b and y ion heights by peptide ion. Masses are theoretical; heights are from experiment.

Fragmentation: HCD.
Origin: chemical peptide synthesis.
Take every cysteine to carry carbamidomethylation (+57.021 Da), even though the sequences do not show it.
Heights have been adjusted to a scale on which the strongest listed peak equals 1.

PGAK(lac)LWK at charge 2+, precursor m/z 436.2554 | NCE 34
{426.235, 1.00} b(4)+, {147.113, 0.89} y(1)+, {774.451, 0.66} y(6)+, {333.192, 0.58} y(2)+, {539.319, 0.50} b(5)+, {446.276, 0.22} y(3)+
{155.081, 0.20} b(2)+, {646.392, 0.15} y(4)+, {226.119, 0.14} b(3)+, {717.429, 0.09} y(5)+, {725.398, 0.06} b(6)+

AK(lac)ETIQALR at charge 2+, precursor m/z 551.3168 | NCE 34
{175.119, 1.00} y(1)+, {830.473, 0.79} y(7)+, {701.430, 0.29} y(6)+, {272.160, 0.26} b(2)+, {615.335, 0.15} b(5)+, {288.203, 0.13} y(2)+
{487.299, 0.11} y(4)+, {359.240, 0.10} y(3)+, {600.383, 0.09} y(5)+, {814.430, 0.08} b(7)+

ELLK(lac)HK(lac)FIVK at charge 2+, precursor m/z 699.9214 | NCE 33
{843.509, 1.00} y(6)+, {147.113, 0.92} y(1)+, {243.134, 0.73} b(2)+, {246.181, 0.66} y(2)+, {1040.578, 0.55} b(7)+, {1043.625, 0.53} y(7)+
{706.450, 0.46} y(5)+, {522.316, 0.40} y(7)++, {1156.709, 0.38} y(8)+, {578.858, 0.37} y(8)++, {1153.662, 0.36} b(8)+, {506.334, 0.29} y(4)+
{893.509, 0.28} b(6)+, {693.393, 0.17} b(5)+, {359.265, 0.13} y(3)+, {635.400, 0.12} y(9)++, {1252.730, 0.12} b(9)+, {422.258, 0.11} y(6)++
{520.792, 0.10} b(7)++, {356.218, 0.07} b(3)+, {556.334, 0.05} b(4)+

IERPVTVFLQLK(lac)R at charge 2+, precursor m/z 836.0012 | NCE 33
{1272.767, 1.00} y(10)+, {399.235, 0.50} b(3)+, {714.938, 0.44} y(11)++, {175.119, 0.37} y(1)+, {1076.646, 0.18} y(8)+, {1496.884, 0.16} b(12)+
{1183.683, 0.16} b(10)+, {1296.767, 0.12} b(11)+, {876.530, 0.11} y(6)+, {243.134, 0.11} b(2)+, {1055.625, 0.10} b(9)+, {942.541, 0.10} b(8)+
{795.472, 0.08} b(7)+, {975.599, 0.07} y(7)+, {616.378, 0.05} y(4)+, {729.462, 0.04} y(5)+, {636.887, 0.04} y(10)++, {375.235, 0.04} y(2)+
{471.774, 0.04} b(8)++, {1175.715, 0.03} y(9)+, {488.319, 0.03} y(3)+, {528.316, 0.03} b(9)++

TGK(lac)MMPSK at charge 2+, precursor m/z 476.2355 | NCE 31
{147.113, 1.00} y(1)+, {331.198, 0.72} y(3)+, {593.279, 0.29} y(5)+, {359.193, 0.29} b(3)+, {462.238, 0.27} y(4)+, {793.395, 0.22} y(6)+
{850.416, 0.19} y(7)+, {159.076, 0.14} b(2)+, {397.201, 0.09} y(6)++, {234.145, 0.07} y(2)+, {490.233, 0.07} b(4)+, {425.712, 0.03} y(7)++
{311.140, 0.01} b(5)++

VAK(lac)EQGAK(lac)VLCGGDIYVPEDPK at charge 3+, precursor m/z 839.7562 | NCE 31
{585.288, 1.00} y(5)+, {244.166, 0.62} y(2)+, {847.420, 0.30} y(7)+, {684.356, 0.19} y(6)+, {956.505, 0.19} b(8)+, {1055.573, 0.18} b(9)+
{478.756, 0.18} b(8)++, {1189.573, 0.17} y(11)+, {371.229, 0.14} b(3)+, {685.352, 0.13} b(6)+, {359.193, 0.13} y(3)+, {756.389, 0.12} b(7)+
{1168.657, 0.11} b(10)+, {528.290, 0.08} b(9)++, {500.271, 0.07} b(4)+, {147.113, 0.07} y(1)+, {1132.552, 0.05} y(10)+, {960.504, 0.05} y(8)+
{628.330, 0.05} b(5)+, {1075.531, 0.05} y(9)+, {171.113, 0.04} b(2)+, {966.990, 0.02} b(17)++, {584.832, 0.02} b(10)++, {779.383, 0.01} b(14)++
{342.682, 0.01} y(6)++, {1186.078, 0.01} b(21)++, {1074.020, 0.01} y(19)++

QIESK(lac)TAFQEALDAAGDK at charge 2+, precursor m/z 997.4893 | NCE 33
{1336.638, 1.00} y(13)+, {1164.553, 0.83} y(11)+, {1235.590, 0.82} y(12)+, {461.235, 0.70} y(5)+, {576.262, 0.60} y(6)+, {760.384, 0.52} y(8)+
{889.426, 0.51} y(9)+, {371.193, 0.45} b(3)+, {319.161, 0.43} y(3)+, {390.198, 0.42} y(4)+, {1017.485, 0.42} y(10)+, {689.346, 0.38} y(7)+
{242.150, 0.35} b(2)+, {1623.786, 0.29} y(15)+, {1752.829, 0.26} y(16)+, {1536.754, 0.16} y(14)+, {147.113, 0.13} y(1)+, {812.397, 0.12} y(15)++
{262.140, 0.10} y(2)+, {458.225, 0.08} b(4)+, {830.425, 0.04} b(7)+, {1305.632, 0.04} b(11)+, {658.341, 0.03} b(5)+, {759.388, 0.03} b(6)+
{977.494, 0.02} b(8)+, {767.375, 0.02} b(13)++, {1418.716, 0.02} b(12)+, {768.881, 0.02} y(14)++

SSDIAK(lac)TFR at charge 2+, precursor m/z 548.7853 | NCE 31
{694.388, 1.00} y(5)+, {175.119, 0.57} y(1)+, {290.098, 0.51} b(3)+, {922.499, 0.36} y(7)+, {623.351, 0.35} y(4)+, {423.235, 0.26} y(3)+
{807.472, 0.19} y(6)+, {175.071, 0.18} b(2)+, {322.187, 0.15} y(2)+, {403.182, 0.13} b(4)+, {474.219, 0.11} b(5)+, {312.179, 0.04} y(4)++
{461.753, 0.03} y(7)++, {1009.531, 0.03} y(8)+, {347.698, 0.02} y(5)++, {775.383, 0.01} b(7)+

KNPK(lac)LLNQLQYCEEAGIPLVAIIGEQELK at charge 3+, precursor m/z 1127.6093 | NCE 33
{1309.773, 1.00} y(12)+, {703.362, 0.33} y(6)+, {816.446, 0.24} y(7)+, {1000.567, 0.24} y(9)+, {1099.636, 0.15} y(10)+, {929.530, 0.14} y(8)+
{1249.726, 0.12} b(10)+, {1008.584, 0.11} b(8)+, {1479.878, 0.09} y(14)+, {653.398, 0.09} b(5)+, {517.298, 0.07} y(4)+, {1121.668, 0.07} b(9)+
{1412.790, 0.07} b(11)+, {766.482, 0.06} b(6)+, {540.314, 0.06} b(4)+, {147.113, 0.05} y(1)+, {1212.720, 0.04} y(11)+, {243.145, 0.04} b(2)+
{646.341, 0.04} y(5)+, {1422.857, 0.03} y(13)+, {1550.915, 0.03} y(15)+, {504.795, 0.03} b(8)++, {260.197, 0.03} y(2)+, {1701.863, 0.03} b(13)+
{655.390, 0.02} y(12)++, {880.525, 0.02} b(7)+, {389.239, 0.02} y(3)+

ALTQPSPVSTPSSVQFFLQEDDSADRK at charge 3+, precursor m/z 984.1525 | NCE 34
{185.128, 1.00} b(2)+, {1352.706, 0.54} b(14)+, {1402.672, 0.44} b(26)++, {806.364, 0.39} y(7)+, {576.310, 0.38} y(5)+, {147.113, 0.36} y(1)+
{1063.465, 0.35} y(9)+, {935.406, 0.35} y(8)+, {303.214, 0.32} y(2)+, {691.337, 0.28} y(6)+, {1176.549, 0.24} y(10)+, {414.235, 0.24} b(4)+
{1323.618, 0.22} y(11)+, {286.176, 0.21} b(3)+